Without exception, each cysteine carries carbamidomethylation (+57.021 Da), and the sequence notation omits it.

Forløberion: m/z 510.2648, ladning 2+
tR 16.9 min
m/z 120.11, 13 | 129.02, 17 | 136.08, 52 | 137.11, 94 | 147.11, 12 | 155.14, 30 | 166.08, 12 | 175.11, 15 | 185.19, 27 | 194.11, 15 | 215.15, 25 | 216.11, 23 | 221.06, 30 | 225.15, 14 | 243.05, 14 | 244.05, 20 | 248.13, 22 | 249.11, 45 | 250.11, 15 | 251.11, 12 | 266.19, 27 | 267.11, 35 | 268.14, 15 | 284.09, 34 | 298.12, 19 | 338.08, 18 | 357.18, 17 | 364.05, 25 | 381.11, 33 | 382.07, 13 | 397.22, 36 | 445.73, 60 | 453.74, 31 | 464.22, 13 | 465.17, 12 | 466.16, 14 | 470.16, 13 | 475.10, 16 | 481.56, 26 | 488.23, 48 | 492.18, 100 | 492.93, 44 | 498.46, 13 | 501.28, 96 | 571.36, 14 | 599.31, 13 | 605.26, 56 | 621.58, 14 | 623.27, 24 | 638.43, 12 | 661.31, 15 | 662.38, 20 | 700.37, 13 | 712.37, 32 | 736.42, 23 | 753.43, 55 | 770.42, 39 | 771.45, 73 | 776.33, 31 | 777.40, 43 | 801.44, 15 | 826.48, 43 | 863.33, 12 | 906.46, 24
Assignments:
- 155.14: y1 +K[Label:13C(6)15N(2)]
- 284.09: y2 +E
- 397.22: y3 +I
- 638.43: y5 +QL
- 753.43: y6 +D
- 445.73: y7++ +H
- 267.11: b2 +EH
- 623.27: b5 +DQL
- 137.11: y1-H2O
- 266.19: y2-H2O
- 249.11: b2-H2O
- 364.05: b3-H2O
- 492.18: b4-H2O
- 605.26: b5-H2O
- 736.42: b6 or y6-NH3
- 501.28: p-H2O++
Assignment: EHDQLIEK[Label:13C(6)15N(2)], 99%
Chemical formula: C37[13C]6H70N10[15N]2O16 | Calculated mass: 1018.5175 Da | Mass error: -2.4 ppm | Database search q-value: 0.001 | Protein's organism: Homo sapiens | Residues the ladder does not order: Q4-L5

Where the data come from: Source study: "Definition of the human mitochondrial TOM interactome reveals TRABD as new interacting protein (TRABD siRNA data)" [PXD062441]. The sample originates from Homo sapiens. The peptides come from proteins digested with trypsin. The peptide ions were fragmented by HCD; the mass spectrometer was Orbitrap Ascend. Fragment masses are of low resolution, good to about 0.5 m/z.